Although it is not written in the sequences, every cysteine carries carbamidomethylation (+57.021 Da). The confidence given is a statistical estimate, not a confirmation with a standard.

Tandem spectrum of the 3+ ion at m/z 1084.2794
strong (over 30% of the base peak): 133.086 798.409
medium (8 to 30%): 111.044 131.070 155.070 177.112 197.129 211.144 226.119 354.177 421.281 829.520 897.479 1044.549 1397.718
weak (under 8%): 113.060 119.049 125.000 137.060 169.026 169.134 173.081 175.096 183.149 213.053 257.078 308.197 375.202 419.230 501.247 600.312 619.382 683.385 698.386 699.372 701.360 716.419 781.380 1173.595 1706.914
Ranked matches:
- FSSAPLIPLPTPPIIPVLPQQFVPPTNVRD (0.60)
Matched peaks:
ion	m/z
PLP internal	308.197
PQQ internal	354.177
QFV internal	375.202
PLIP internal	421.281
PQQF internal	501.247
PQQFV internal	600.312
PTPPII internal	619.382
b_7-H2O	698.386
y_6	701.360
y_7-NH3	781.380
y_7	798.409
y_8	897.479
y_9	1044.549
y_12	1397.718
y_15	1706.914

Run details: The sample was prepared from Homo sapiens. Deep proteomic profiling of 40 formalin-fixed paraffin-embedded breast tumours of three subtypes (oestrogen/progesterone receptor positive, Her2 positive and triple negative) to find subtype-specific protein networks and a predictive protein signature. Each tumour was spiked with a heavy-labelled super-SILAC mix of breast cell lines and fractionated into about six peptide fractions. The super-SILAC mix was also run alone. The sample: material: breast tumour tissue (FFPE) spiked with super-SILAC mix. Note that fragmentation was by HCD.